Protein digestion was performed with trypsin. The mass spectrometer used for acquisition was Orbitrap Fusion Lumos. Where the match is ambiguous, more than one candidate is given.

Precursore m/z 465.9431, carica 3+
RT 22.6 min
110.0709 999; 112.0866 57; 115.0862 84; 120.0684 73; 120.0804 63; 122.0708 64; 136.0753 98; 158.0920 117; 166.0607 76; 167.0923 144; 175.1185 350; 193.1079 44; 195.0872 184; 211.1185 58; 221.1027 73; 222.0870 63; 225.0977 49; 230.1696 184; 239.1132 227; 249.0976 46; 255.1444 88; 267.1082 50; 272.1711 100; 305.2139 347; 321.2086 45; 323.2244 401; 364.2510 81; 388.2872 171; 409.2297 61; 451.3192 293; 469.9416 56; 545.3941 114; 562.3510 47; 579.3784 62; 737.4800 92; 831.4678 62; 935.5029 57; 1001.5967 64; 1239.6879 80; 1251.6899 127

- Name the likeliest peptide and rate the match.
  [+304.2071]-RVQVAEHPR
Est. probability: 98%

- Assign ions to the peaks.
  imm H (110.0709), imm R-NH3 (112.0866), y1-NH3 (158.0920), y1 (175.1185), y2-NH3 (255.1444), y2 (272.1711), intact tag (305.2139), y3 (409.2297), y8 (935.5029)